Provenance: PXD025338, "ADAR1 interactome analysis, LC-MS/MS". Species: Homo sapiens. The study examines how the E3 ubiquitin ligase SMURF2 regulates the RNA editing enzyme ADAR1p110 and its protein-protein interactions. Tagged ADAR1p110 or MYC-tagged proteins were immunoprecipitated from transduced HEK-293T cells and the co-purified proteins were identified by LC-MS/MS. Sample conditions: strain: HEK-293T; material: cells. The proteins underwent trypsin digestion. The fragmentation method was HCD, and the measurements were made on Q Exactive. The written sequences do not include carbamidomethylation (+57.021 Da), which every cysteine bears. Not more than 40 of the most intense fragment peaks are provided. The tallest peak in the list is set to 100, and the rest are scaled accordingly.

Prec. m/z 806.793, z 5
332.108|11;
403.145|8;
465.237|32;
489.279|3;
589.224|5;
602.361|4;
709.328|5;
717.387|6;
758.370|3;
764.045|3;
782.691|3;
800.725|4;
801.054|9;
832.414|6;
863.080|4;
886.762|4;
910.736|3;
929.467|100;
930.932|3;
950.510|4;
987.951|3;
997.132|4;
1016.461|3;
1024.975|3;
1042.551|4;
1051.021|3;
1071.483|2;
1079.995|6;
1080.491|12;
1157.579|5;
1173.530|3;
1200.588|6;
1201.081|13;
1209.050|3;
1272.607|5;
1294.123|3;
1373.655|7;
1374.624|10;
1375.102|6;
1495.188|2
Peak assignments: 489.279 [y4]; 602.361 [y5]; 717.387 [y6]; 832.414 [y7]; 929.467 [y8]; 465.237 [y8^2+]; 1042.551 [y9]; 1157.579 [y10]; 1272.607 [y11]; 1373.655 [y12]; 950.510 [b8]; 1051.021 [b19^2+]; 1200.588 [b22^2+]; 800.725 [b22^3+]; 332.108 [int(TDD)]; 403.145 [int(ATDD)]; 709.328 [int(PPVHYN[Deamidated])]; 801.054 [b22^3+ iso1]; 1201.081 [b22^2+ iso1]
Possible sequences:
#1 LKPPVHYN[Deamidated]GPSKAGYVDFENGQWATDDIPDDLNSIR, medium